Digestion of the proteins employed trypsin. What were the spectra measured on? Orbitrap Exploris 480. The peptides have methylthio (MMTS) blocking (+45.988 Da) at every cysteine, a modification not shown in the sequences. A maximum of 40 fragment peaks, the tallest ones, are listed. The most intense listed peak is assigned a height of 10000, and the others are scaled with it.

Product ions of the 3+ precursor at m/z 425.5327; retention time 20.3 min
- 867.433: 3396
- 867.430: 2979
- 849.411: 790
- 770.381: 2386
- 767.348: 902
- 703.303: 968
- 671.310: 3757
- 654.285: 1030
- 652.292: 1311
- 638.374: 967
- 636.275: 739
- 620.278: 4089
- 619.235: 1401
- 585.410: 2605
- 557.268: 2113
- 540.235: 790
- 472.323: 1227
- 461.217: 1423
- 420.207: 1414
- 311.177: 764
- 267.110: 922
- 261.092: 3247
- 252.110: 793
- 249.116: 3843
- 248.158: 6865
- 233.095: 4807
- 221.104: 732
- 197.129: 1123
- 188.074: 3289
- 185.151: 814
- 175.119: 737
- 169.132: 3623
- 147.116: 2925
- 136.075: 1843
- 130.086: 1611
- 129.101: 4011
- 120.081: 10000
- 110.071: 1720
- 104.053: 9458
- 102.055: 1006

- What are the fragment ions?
  120.081  immonium F
104.053  immonium M
248.158  y2
233.095  a2
620.278  PVNHGD internal
129.101  y1-H2O
671.310  y6
169.132  PV-CO internal
867.433  y8
261.092  b2
770.381  y7
557.268  y5
110.071  immonium H
130.086  y1-NH3
420.207  y4
197.129  PV internal
654.285  y6-NH3
102.055  immonium E
252.110  NH internal
540.235  y5-NH3
849.411  y8-H2O

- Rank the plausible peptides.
  MEFPVNHGDTK
Estimated probability: 0.99
Could also be: none

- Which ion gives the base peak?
  m/z 120.081 is labelled immonium F, which refers to the immonium ion of phenylalanine.

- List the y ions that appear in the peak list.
  y2, y4, y5, y6, y7 and y8.